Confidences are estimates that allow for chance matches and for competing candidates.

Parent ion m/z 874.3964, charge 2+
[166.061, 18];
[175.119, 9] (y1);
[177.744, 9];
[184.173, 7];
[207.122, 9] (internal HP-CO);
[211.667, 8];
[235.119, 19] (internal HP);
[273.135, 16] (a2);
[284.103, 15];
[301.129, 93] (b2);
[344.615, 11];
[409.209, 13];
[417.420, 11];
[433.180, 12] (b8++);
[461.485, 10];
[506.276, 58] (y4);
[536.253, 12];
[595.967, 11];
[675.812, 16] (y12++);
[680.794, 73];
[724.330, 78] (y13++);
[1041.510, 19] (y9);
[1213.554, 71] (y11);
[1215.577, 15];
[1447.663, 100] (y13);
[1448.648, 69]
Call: YHPHGDASVYDTMVR (0.99)
Calculated mass: 1746.7784 Da
Matched intensity: 64%
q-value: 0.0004
Protein match: DNA gyrase subunit A (gyrA, Q6MRR7)
Position in protein: 79-93
Neutral mass: 1746.778 Da
Residues whose order the peaks leave open: Y1-H2, G5-D6, A7-S8, V9-D11, T12-V14

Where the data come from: Conditions of this sample: organism: Bdellovibrio bacteriovorus; material: cells; extract: whole cell extract; method: Q Exactive, HCD, 120 min gradient. Proteins were subjected to digestion with trypsin. Fragment ions were generated by HCD.